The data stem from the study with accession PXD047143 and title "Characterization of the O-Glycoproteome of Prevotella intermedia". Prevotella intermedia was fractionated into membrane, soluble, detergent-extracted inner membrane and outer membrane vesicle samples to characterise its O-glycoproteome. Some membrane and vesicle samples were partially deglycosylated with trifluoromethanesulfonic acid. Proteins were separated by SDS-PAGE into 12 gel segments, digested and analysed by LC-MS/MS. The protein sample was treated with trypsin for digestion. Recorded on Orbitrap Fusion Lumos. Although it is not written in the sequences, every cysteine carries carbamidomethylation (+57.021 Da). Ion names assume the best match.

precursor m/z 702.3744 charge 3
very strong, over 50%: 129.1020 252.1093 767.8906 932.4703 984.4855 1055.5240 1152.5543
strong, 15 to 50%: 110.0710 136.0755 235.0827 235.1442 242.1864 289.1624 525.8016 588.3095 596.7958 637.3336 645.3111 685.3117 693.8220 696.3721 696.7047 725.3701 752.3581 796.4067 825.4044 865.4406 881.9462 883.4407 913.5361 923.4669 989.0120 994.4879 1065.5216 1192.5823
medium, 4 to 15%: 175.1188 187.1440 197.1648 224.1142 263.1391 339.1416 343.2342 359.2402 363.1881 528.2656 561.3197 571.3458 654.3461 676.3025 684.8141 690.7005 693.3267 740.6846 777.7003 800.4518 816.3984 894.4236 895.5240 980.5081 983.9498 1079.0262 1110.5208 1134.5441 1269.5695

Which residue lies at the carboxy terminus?
Arginine (R)

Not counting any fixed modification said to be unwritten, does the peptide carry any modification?
No reportable modification.

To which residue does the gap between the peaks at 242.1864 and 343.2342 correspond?
That is a gap of 101.0478, so it matches threonine (T) (residue mass 101.0477).

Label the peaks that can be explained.
imm. H at 110.07 | y1 at 175.12 | b2 at 242.19 | y2 at 289.16 | b3 at 343.23 | y6 2+ at 363.19 | b10 2+ at 525.80 | y10 2+ at 528.27 | b11 2+ at 561.32 | b5 at 571.35 | y5 at 588.31 | y11 2+ at 596.80 | p-H2O 3+ at 696.37 | p-NH3 3+ at 696.70 | y6 at 725.37 | y15 2+ at 767.89 | y7 at 796.41 | b8 at 800.45 | y16-H2O 2+ at 816.40 | y16 2+ at 825.40 | y17 2+ at 881.95 | y8 at 883.44 | b9-H2O at 895.52 | b9 at 913.54 | y18-H2O 2+ at 923.47 | y18 2+ at 932.47 | y19-NH3 2+ at 980.51 | y9 at 984.49 | y19 2+ at 989.01 | y10 at 1055.52 | y11 at 1192.58

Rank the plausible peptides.
KLTLDGATIHATSAHGLENR
Reliability: secure
Probably mixed in: NHSAEIDYDLAR (2+), giving b2 at 252.11 | b3 at 339.14 | y3 at 359.24 | y5 at 637.33 | y6 at 752.36 | y7 at 865.44 | y8 at 994.49 | y9 at 1065.52 | y10 at 1152.55